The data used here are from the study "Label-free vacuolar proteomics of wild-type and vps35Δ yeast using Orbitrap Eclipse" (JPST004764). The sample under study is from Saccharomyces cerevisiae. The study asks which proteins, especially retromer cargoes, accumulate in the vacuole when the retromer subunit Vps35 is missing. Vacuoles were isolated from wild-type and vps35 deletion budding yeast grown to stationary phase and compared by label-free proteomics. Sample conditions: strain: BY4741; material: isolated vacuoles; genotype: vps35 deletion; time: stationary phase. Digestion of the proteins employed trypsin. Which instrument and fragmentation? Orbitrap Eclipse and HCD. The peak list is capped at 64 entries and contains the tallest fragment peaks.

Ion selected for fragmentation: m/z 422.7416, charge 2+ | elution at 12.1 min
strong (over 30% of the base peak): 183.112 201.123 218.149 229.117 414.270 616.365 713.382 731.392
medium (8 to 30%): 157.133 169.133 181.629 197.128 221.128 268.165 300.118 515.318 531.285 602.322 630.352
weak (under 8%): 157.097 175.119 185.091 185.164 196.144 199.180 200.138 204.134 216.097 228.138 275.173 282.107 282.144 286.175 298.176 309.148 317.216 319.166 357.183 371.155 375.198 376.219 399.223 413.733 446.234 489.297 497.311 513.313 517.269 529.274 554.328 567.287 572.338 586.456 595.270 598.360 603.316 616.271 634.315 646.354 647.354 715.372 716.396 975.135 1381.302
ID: LDTTPVAK, probability 99%
Modifications: none
Precursor mass error: -1.8 ppm
Share of listed intensity explained: 65%
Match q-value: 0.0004
Taxon: Saccharomyces cerevisiae
Order taken from the database: A7-K8
Assignments: 218.149 -> y2 +AK; 317.216 -> y3 +V; 414.270 -> y4 +P; 515.318 -> y5 +T; 616.365 -> y6 +T; 731.392 -> y7 +D; 229.117 -> b2 +LD; 200.138 -> y2-H2O; 497.311 -> y5-H2O; 598.360 -> y6-H2O; 713.382 -> y7-H2O; 201.123 -> a2; 413.733 -> precursor-H2O++; 169.133 -> int(PV-CO); 197.128 -> int(PV); 268.165 -> int(PVA); 298.176 -> int(TPV); 399.223 -> int(TTPV)